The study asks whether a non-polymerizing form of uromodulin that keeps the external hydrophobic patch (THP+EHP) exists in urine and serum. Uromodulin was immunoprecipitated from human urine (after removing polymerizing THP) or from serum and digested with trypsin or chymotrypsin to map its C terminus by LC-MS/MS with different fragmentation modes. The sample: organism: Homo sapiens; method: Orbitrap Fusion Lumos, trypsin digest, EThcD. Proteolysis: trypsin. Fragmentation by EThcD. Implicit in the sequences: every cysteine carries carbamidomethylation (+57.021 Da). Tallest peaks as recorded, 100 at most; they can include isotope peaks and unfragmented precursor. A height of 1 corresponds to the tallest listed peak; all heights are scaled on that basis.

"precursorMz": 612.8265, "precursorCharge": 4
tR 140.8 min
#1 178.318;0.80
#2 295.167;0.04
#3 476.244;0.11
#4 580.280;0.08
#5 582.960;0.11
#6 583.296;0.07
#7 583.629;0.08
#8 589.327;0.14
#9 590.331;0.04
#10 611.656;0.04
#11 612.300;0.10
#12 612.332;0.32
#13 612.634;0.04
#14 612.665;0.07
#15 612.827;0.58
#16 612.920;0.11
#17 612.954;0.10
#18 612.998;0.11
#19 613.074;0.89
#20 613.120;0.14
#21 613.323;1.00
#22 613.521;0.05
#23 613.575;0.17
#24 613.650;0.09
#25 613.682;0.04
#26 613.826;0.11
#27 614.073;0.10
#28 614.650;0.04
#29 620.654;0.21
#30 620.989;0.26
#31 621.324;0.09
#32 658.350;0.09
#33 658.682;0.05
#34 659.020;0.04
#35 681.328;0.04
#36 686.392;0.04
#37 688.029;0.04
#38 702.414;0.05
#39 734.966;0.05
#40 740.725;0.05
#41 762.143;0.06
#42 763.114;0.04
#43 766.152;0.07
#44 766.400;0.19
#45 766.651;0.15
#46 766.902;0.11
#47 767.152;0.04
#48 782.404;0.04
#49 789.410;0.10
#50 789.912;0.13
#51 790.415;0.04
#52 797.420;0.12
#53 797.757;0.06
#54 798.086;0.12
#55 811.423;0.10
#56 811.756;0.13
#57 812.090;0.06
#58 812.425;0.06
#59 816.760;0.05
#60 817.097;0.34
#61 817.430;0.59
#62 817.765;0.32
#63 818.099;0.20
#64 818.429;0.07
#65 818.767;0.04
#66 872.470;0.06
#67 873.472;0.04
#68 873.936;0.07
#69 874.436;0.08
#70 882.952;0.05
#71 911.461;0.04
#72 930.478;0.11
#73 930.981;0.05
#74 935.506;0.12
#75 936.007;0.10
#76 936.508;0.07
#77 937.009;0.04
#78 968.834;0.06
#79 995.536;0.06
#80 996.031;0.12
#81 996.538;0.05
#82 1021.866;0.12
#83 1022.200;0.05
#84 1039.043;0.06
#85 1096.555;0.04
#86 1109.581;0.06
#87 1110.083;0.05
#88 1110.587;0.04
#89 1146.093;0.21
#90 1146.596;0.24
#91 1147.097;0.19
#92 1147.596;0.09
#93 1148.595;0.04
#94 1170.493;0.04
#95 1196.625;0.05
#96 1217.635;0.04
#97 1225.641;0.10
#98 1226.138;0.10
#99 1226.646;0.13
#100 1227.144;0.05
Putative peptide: VDNPHTKPLPFWQWLISDVR
Match confidence: 0.99
Close rivals: none found
PTMs: none | Theoretical neutral mass: 2447.2750 Da | Error: +0.8 ppm | Explained intensity: 35% | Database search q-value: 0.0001
Ions assigned: 476.244 y4, 589.327 y5, 295.167 y5++, 702.414 y6, 686.392 z6, 872.470 z7, 935.506 z15++, 1109.581 z18++, 873.936 b14++, 582.960 b14+++, 930.478 b15++, 620.654 b15+++, 658.350 b16+++, 580.280 c5, 681.328 c6, 789.410 c13++, 995.536 c16++, 1039.043 c17++, 1096.555 c18++, 1146.093 c19++, 873.472 z7+H, 612.827 parent++++, 816.760 parent+++, 583.296 b14+++ iso1, 583.629 b14+++ iso2, 590.331 y5 iso1, 620.989 b15+++ iso1, 621.324 b15+++ iso2, 658.682 b16+++ iso1, 659.020 b16+++ iso2, 789.912 c13++ iso1, 790.415 c13++ iso2, 874.436 b14++ iso1, 930.981 b15++ iso1, 936.007 z15++ iso1, 936.508 z15++ iso2, 937.009 z15++ iso3, 996.031 c16++ iso1, 996.538 c16++ iso2, 1110.083 z18++ iso1, 1110.587 z18++ iso2, 1146.596 c19++ iso1, 1147.097 c19++ iso2, 1147.596 c19++ iso3